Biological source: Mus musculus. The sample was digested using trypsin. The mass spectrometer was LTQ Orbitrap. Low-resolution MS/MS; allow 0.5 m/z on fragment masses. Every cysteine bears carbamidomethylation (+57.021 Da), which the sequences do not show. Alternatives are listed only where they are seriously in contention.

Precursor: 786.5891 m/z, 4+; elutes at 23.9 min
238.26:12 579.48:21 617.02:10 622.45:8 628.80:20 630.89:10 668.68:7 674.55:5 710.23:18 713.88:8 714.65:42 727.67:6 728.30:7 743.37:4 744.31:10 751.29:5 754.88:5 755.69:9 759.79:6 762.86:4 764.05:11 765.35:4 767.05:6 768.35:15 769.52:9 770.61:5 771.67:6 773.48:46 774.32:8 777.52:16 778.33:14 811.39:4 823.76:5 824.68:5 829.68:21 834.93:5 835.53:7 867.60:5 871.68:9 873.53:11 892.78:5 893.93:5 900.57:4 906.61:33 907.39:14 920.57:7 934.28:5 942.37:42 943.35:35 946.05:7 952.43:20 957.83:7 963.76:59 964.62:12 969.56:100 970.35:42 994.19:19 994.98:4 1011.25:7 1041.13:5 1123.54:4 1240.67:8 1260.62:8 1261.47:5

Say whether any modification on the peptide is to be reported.
Yes, this peptide carries a heavy SILAC label on R23 and a heavy SILAC label on R27.

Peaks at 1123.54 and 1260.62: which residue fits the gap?
Observed difference: 137.08. Matching residue: histidine (H). Residue mass: 137.06.

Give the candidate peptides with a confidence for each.
CEHSQALHCHPEACGPDATCVNR[+6.0201]PDGR[+6.0201], 99%

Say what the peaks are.
238.26 -> y2, 579.48 -> y10++, 713.88 -> y13++, 829.68 -> y15++, 942.37 -> y17++, 628.80 -> y17+++, 1011.25 -> y18++, 773.48 -> y20+++, 906.61 -> y24+++, 952.43 -> y25+++, 1123.54 -> b9, 1260.62 -> b10, 630.89 -> b10++, 994.19 -> b17++, 969.56 -> b25+++, 1261.47 -> b10 13C